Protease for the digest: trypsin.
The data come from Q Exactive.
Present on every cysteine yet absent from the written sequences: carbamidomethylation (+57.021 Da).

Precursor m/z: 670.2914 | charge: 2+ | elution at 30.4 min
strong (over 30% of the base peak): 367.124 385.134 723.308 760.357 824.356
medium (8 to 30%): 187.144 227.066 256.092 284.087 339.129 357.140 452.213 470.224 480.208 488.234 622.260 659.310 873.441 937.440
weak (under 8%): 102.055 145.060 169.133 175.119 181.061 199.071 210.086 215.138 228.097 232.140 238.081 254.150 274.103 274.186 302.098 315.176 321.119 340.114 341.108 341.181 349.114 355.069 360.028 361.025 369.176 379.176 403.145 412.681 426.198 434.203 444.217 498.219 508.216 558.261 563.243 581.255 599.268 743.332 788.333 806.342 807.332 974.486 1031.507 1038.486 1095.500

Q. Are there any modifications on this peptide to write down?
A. Yes. On the peptide: deamidation on N2 and oxidation on M10.

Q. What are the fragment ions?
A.
175.119  y1
232.140  y2
379.176  y3
508.216  y4
622.260  y5
723.308  y6
824.356  y7
412.681  y7^2
937.440  y8
1038.486  y9
1095.500  y10
302.098  b3
403.145  b4
315.176  y3-CH4SO
444.217  y4-CH4SO
558.261  y5-CH4SO
659.310  y6-CH4SO
760.357  y7-CH4SO
806.342  y7-H2O
807.332  y7-NH3
873.441  y8-CH4SO
974.486  y9-CH4SO
1031.507  y10-CH4SO
227.066  b2-H2O
284.087  b3-H2O
385.134  b4-H2O
498.219  b5-H2O
599.268  b6-H2O
102.055  a1
274.103  a3
187.144  TI-CO internal
215.138  TI internal

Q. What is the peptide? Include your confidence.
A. EN(deam)GTITTNEM(ox)GR, 0.98